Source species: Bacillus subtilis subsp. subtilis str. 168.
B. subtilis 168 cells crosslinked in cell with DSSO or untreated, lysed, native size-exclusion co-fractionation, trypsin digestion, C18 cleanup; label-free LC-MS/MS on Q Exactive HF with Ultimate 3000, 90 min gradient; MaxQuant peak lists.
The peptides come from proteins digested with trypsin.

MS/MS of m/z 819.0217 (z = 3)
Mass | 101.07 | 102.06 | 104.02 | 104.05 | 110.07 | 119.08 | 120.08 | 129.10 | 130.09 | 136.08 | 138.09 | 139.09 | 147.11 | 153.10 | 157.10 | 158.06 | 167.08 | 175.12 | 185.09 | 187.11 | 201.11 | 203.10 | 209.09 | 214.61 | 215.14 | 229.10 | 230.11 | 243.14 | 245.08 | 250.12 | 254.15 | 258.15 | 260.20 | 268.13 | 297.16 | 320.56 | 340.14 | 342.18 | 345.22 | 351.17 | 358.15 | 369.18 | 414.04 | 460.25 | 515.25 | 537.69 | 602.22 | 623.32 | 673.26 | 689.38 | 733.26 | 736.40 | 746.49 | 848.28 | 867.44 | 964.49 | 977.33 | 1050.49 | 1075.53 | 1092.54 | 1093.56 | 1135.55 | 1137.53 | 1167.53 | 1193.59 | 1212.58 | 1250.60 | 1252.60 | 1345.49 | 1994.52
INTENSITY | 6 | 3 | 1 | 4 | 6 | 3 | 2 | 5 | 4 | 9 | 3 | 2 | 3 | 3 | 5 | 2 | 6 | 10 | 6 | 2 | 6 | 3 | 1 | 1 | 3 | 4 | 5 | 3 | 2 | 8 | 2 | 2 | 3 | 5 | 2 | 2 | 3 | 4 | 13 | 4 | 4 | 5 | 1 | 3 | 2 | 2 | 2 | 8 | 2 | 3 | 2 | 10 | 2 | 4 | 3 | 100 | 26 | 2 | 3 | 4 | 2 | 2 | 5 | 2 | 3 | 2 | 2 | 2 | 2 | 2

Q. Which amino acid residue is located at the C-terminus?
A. The residue is arginine (R).

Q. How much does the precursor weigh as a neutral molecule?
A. Using (m/z − 1.00728) × 3, the mass is 2454.043 Da.

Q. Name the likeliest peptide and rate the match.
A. YGHN[Deamidated]EMDEPSTTQPMLYDAVR - 0.95

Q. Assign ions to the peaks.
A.
964.49,y8
977.33,b8
345.22,y3
736.40,y6
175.12,y1
136.08,Y immonium
623.32,y5
110.07,H immonium
101.07,Q immonium
185.09,internal PS
167.08,internal PS-H2O
201.11,internal PM-CO
230.11,internal TQ
157.10,internal PS-CO
848.28,b7
229.10,internal PM
342.18,internal PML
358.15,b3
1092.54,y9
104.05,M immonium
460.25,y4
1075.53,y9-NH3
867.44,y7
1193.59,y10
203.10,internal TT
102.06,E immonium
340.14,b3-H2O
515.25,internal PSTTQ
602.22,b5
733.26,b6
1345.49,b12-H2O
673.26,b12-H2O^2+
537.69,b9^2+
245.08,internal N[Deamidated]E

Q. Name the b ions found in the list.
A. b3, b5, b6, b7, b8 and b9.

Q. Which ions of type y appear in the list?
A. y1, y3, y4, y5, y6, y7, y8, y9 and y10.

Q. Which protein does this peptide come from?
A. 2-oxoglutarate dehydrogenase E1 component (odhA, P23129), residues 463 to 483.

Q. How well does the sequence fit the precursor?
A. From the calculated m/z, 819.0229, an error of -1.4 ppm follows.